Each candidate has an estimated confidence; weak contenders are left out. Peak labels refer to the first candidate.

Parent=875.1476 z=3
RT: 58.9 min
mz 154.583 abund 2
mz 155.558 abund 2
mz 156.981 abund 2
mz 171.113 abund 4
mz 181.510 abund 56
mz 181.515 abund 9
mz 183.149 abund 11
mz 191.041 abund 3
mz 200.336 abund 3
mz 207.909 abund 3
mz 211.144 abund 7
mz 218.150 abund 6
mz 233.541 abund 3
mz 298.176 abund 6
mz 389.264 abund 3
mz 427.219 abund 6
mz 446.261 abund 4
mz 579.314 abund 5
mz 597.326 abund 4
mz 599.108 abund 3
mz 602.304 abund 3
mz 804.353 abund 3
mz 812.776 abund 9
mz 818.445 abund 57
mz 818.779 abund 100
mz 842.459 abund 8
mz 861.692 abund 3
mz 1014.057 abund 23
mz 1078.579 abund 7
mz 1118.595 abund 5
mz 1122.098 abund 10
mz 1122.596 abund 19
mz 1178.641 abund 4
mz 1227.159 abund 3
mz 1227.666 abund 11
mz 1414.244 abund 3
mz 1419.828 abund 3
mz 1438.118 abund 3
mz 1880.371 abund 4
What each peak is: 218.150 [y2 +AK], 446.261 [y4 +LD], 1419.828 [y14], 1014.057 [y19 2+], 1078.579 [y20 2+ +E], 1122.098 [y21 2+ +S], 1178.641 [y22 2+ +L], 1227.159 [y23 2+ +P], 818.445 [y23 3+], 171.113 [b2 +VA], 597.326 [b6], 579.314 [b6-H2O], 818.779 [y23 3+ isotope], 1122.596 [y21 2+ isotope]
Call: VAPLSEPLMEHALGALHNIALLDAK
Est. probability: 90%
Mods: none
Chemical formula: C118H195N31O34S
Calculated monoisotopic mass: 2622.4203 Da
Precursor mass error: +0.2 ppm
Explained intensity: 59%
Bond coverage: 8 of 24
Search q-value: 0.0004
From protein: Uncharacterized protein (CHLRE_03g180151v5, A8IDF2)
Organism: Chlamydomonas reinhardtii

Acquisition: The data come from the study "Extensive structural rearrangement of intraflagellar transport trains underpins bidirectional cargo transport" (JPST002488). Material from Chlamydomonas reinhardtii was analysed. Recorded for this sample: strain: CC-4422 (dhc1b-3, mt+); genotype: dhc1b-3 temperature-sensitive dynein-2 heavy chain mutant; material: cilia; treatment: 34 °C for 10 hours, in situ DSSO cross-linking; medium: Tris-acetate-phosphate (TAP); extract: DSSO cross-linked peptides, size exclusion chromatography fraction; fraction: SEC A4. Digestion: trypsin. Data were collected on Orbitrap Eclipse.